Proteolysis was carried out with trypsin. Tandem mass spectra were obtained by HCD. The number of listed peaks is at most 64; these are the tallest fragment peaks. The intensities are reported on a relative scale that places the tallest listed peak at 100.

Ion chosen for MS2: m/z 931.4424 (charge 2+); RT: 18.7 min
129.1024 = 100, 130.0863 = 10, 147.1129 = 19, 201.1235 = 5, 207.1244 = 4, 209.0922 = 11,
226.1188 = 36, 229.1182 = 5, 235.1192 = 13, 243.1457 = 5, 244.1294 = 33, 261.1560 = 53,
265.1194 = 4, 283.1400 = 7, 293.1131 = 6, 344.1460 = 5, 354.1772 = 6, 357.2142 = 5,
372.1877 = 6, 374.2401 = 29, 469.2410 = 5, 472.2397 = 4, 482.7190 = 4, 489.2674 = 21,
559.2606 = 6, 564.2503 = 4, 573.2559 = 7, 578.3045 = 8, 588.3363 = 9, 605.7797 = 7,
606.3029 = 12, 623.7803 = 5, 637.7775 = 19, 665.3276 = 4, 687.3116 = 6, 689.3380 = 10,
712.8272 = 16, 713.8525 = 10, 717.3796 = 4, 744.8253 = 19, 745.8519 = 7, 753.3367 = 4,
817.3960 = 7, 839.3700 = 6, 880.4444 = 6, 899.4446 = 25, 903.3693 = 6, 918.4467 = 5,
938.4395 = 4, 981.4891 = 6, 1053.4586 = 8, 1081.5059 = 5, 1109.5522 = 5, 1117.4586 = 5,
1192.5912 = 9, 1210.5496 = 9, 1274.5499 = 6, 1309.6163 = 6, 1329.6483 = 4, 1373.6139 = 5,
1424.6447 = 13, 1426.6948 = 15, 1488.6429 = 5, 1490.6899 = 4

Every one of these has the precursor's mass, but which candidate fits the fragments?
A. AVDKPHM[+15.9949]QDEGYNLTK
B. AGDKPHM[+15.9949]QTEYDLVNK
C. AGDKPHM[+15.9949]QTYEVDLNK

C fits best.

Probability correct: 99%
Fragment ions: {"147.1129": "y1", "261.1560": "y2", "374.2401": "y3", "489.2674": "y4", "588.3363": "y5", "717.3796": "y6", "880.4444": "y7", "981.4891": "y8", "1109.5522": "y9", "1490.6899": "y12", "745.8519": "y12 2+", "372.1877": "b4", "469.2410": "b5", "606.3029": "b6", "753.3367": "b7", "573.2559": "b10 2+", "1274.5499": "b11", "637.7775": "b11 2+", "1373.6139": "b12", "687.3116": "b12 2+", "1488.6429": "b13", "744.8253": "b13 2+", "129.1024": "y1-H2O", "130.0863": "y1-NH3", "243.1457": "y2-H2O", "244.1294": "y2-NH3", "357.2142": "y3-NH3", "472.2397": "y4-NH3", "1192.5912": "y10-CH4SO", "1329.6483": "y11-CH4SO", "1426.6948": "y12-CH4SO", "713.8525": "y12-CH4SO 2+", "354.1772": "b4-H2O", "689.3380": "b7-CH4SO", "817.3960": "b8-CH4SO", "918.4467": "b9-CH4SO", "482.7190": "b9-H2O 2+", "1081.5059": "b10-CH4SO", "564.2503": "b10-H2O 2+", "1210.5496": "b11-CH4SO", "1309.6163": "b12-CH4SO", "1424.6447": "b13-CH4SO", "578.3045": "a6", "899.4446": "p-CH4SO 2+", "201.1235": "EV-CO internal", "207.1244": "PH-CO internal", "229.1182": "EV internal", "235.1192": "PH internal", "265.1194": "TY internal", "293.1131": "YE internal", "344.1460": "EVD internal"}